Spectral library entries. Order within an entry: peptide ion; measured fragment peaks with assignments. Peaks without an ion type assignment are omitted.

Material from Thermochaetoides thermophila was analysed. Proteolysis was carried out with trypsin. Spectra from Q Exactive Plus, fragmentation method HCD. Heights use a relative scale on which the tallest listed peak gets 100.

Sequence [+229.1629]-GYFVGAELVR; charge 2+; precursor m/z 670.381
120.080 = 8 <F immonium>
136.075 = 9 <Y immonium>
158.092 = 7 <y1-NH3>
175.119 = 56 <y1>
213.160 = 3 <internal LV>
230.170 = 40 <intact tag>
257.160 = 12 <y2-NH3>
258.108 = 6 <internal GAE>
259.198 = 3 <a1>
274.186 = 4 <y2>
287.191 = 20 <b1>
370.244 = 5 <y3-NH3>
387.270 = 23 <y3>
422.259 = 9 <a2>
450.254 = 18 <b2>
569.328 = 8 <a3>
597.323 = 27 <b3>
644.372 = 21 <y6>
661.377 = 7 <p-H2O^2+>
668.400 = 5 <a4>
696.390 = 24 <b4>
725.435 = 6 <y7-H2O>
743.440 = 10 <y7>
753.412 = 27 <b5>
796.455 = 7 <a6>
824.449 = 29 <b6>
890.506 = 17 <y8>
925.496 = 9 <a7>
953.491 = 100 <b7>
1038.577 = 5 <a8>
1053.577 = 15 <y9>
1066.576 = 42 <b8>
Confidence: 99%

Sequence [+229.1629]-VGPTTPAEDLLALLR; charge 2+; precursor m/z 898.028
175.119 = 41 <y1>
227.174 = 5 <internal LL>
230.170 = 100 <intact tag>
271.176 = 8 <y2-NH3>
298.210 = 4 <internal LLA>
301.243 = 53 <a1>
329.238 = 82 <b1>
386.259 = 41 <b2>
401.285 = 5 <y3>
413.165 = 18 <internal PAED>
472.324 = 8 <y4>
556.365 = 9 <a4>
584.360 = 16 <b4>
585.409 = 6 <y5>
657.413 = 15 <a5>
667.397 = 6 <b5-H2O>
685.407 = 54 <b5>
698.491 = 78 <y6>
796.490 = 5 <y7-NH3>
813.518 = 10 <y7>
853.494 = 6 <b7>
889.025 = 13 <p-H2O^2+>
982.537 = 11 <b8>
1013.589 = 6 <y9>
1097.565 = 69 <b9>
1110.648 = 70 <y10>
1210.649 = 19 <b10>
1312.737 = 7 <y12>
1323.737 = 9 <b11>
1394.769 = 17 <b12>
1409.796 = 41 <y13>
1466.818 = 78 <y14>
1507.854 = 8 <b13>
Confidence: 99%

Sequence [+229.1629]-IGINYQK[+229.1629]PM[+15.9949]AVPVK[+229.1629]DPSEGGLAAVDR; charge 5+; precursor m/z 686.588
136.075 = 14 <Y immonium>
175.118 = 13 <y1>
230.169 = 23 <intact tag>
245.094 = 17 <internal PM[+15.9949]>
268.165 = 3 <internal AVP>
316.131 = 17 <internal PM[+15.9949]A>
343.252 = 3 <b1>
400.273 = 5 <b2>
415.200 = 5 <internal PM[+15.9949]AV>
460.254 = 9 <y4>
473.291 = 3 <internal K[+229.1629]D>
486.322 = 4 <internal QK[+229.1629]>
513.357 = 8 <b3>
531.286 = 8 <y5>
554.385 = 4 <internal PVK[+229.1629]>
627.401 = 24 <b4>
629.880 = 7 <b7-NH3^2+>
638.393 = 87 <b7^2+>
644.367 = 2 <y6>
669.411 = 23 <internal PVK[+229.1629]D>
673.388 = 3 <internal K[+229.1629]PM[+15.9949]A>
758.415 = 10 <y8>
760.437 = 6 <b9^2+>
772.413 = 6 <y13^2+>
786.794 = 2 <b15^3+>
790.463 = 6 <b5>
795.955 = 13 <b10^2+>
821.952 = 5 <y14^2+>
845.492 = 3 <b11^2+>
861.467 = 2 <y15-H2O^2+>
870.476 = 100 <y15^2+>
887.454 = 3 <y9>
918.525 = 5 <b6>
920.006 = 2 <y16^2+>
929.187 = 3 <b20^3+>
955.531 = 2 <y17^2+>
1071.538 = 33 <y11>
1186.564 = 3 <y12>
Confidence: 99%